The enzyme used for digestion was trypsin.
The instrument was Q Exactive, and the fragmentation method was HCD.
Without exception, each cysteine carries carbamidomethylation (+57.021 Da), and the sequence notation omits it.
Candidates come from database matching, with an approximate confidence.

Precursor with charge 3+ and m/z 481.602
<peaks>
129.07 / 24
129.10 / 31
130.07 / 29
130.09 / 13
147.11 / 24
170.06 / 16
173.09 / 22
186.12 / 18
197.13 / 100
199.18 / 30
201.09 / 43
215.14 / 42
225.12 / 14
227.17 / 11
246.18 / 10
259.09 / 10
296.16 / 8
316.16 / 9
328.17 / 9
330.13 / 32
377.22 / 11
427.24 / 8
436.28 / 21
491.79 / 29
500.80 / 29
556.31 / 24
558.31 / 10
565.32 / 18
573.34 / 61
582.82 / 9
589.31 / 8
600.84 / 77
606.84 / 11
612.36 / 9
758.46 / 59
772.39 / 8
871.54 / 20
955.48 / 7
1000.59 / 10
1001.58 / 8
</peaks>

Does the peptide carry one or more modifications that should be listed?
None.

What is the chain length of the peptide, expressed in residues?
Length: 13 residues.

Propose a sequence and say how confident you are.
EIAEEIGKPVMVK
Match confidence: confident, 99%
Alternative assignments: n/a

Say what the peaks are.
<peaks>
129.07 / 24 unassigned
129.10 / 31 y1-H2O
130.07 / 29 unassigned
130.09 / 13 y1-NH3
147.11 / 24 y1
170.06 / 16 unassigned
173.09 / 22 internal-AE-CO
186.12 / 18 internal-GK
197.13 / 100 internal-PV
199.18 / 30 unassigned
201.09 / 43 internal-AE
215.14 / 42 a2
225.12 / 14 b2-H2O
227.17 / 11 unassigned
246.18 / 10 y2
259.09 / 10 internal-EE
296.16 / 8 b3-H2O
316.16 / 9 unassigned
328.17 / 9 internal-PVM
330.13 / 32 internal-AEE
377.22 / 11 y3
427.24 / 8 internal-PVMV
436.28 / 21 y8^2+
491.79 / 29 y9-H2O^2+
500.80 / 29 y9^2+
556.31 / 24 y5-NH3
558.31 / 10 unassigned
565.32 / 18 y10^2+
573.34 / 61 y5
582.82 / 9 unassigned
589.31 / 8 unassigned
600.84 / 77 y11^2+
606.84 / 11 unassigned
612.36 / 9 unassigned
758.46 / 59 y7
772.39 / 8 unassigned
871.54 / 20 y8
955.48 / 7 unassigned
1000.59 / 10 y9
1001.58 / 8 unassigned
</peaks>

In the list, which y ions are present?
y1, y2, y3, y5, y7, y8, y9, y10 and y11.

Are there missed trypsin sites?
No missed sites.